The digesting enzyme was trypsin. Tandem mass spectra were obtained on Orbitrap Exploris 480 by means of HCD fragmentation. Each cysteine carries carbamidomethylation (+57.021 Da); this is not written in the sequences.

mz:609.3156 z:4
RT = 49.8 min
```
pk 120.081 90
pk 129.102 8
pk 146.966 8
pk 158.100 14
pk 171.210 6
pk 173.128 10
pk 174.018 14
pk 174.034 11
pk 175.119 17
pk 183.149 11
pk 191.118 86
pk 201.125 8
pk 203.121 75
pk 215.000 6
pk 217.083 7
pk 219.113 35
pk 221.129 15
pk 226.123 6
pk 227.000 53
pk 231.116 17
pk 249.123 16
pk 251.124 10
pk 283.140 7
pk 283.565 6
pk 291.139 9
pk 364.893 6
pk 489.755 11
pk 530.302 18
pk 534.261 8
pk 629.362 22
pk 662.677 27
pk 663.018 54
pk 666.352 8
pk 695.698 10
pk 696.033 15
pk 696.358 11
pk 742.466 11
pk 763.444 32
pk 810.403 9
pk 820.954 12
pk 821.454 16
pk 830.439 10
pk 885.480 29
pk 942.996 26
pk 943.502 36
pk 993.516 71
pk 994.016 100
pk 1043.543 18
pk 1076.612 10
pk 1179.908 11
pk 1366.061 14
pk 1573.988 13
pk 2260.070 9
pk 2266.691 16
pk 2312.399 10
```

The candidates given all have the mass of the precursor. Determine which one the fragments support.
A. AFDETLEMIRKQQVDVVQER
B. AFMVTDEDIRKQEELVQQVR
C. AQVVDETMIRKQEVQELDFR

Option B, AFMVTDEDIRKQEELVQQVR.

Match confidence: 99%
Annotation: 120.081 is imm. F | 173.128 is internal VT-CO | 175.119 is y1+ | 191.118 is a2+ | 201.125 is internal VT | 203.121 is internal MV-CO | 217.083 is internal TD | 219.113 is b2+ | 231.116 is internal MV | 530.302 is y4+ | 629.362 is y5+ | 662.677 is y16+++ | 663.018 is y16+++ isotope | 695.698 is y17+++ | 696.033 is y17+++ isotope | 742.466 is y6+ | 763.444 is y12++ | 820.954 is y13++ | 821.454 is y13++ isotope | 885.480 is y14++ | 942.996 is y15++ | 943.502 is y15++ isotope | 993.516 is y16++ | 994.016 is y16++ isotope